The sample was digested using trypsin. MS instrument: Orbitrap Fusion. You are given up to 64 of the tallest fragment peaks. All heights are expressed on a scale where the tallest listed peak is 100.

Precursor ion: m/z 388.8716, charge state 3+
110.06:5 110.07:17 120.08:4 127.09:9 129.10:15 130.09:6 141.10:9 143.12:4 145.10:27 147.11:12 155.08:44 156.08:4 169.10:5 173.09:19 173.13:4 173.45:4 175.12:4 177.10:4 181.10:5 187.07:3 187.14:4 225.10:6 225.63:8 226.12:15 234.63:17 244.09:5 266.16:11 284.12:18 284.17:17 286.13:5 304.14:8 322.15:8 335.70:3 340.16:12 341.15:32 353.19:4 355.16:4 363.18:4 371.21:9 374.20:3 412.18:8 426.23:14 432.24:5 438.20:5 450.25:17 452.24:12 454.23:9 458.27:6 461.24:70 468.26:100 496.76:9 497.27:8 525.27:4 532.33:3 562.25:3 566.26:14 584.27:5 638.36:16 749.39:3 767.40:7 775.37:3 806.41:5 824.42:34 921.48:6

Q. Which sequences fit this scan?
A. ATAPGEGIPSHK - near certain, 99%

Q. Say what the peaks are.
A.
110.07,immonium H
129.10,y1-H2O
130.09,y1-NH3
141.10,int(AP-CO)
145.10,a2
147.11,y1
155.08,b2-H2O
169.10,int(AP)
173.09,b2
177.10,y3-H2O(2+)
187.07,int(GE)
225.10,int(SH)
225.63,y4-H2O(2+)
226.12,b3-H2O
234.63,y4(2+)
244.09,int(GEG)
266.16,y2-H2O
284.12,int(PGE)
284.17,y2
304.14,int(PSH-H2O)
322.15,int(PSH)
341.15,int(PGEG)
353.19,y3-H2O
355.16,int(APGE)
371.21,y3
450.25,y4-H2O
452.24,y9-H2O(2+)
454.23,int(PGEGI)
461.24,y9(2+)
468.26,y4
496.76,y10(2+)
566.26,b7-H2O
584.27,b7
638.36,y6
749.39,y7-H2O
767.40,y7
806.41,y8-H2O
824.42,y8
921.48,y9

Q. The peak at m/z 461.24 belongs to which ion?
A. m/z 461.24 is y9(2+): the last 9 residues (PGEGIPSHK), charge 2+.

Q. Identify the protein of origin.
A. 2-keto-4-pentenoate hydratase/2-oxohepta-3-ene-1,7-dioic acid hydratase in catechol pathway (ABID13_001769, A0A3E2VE49, Enterocloster citroniae), residues 124 to 135.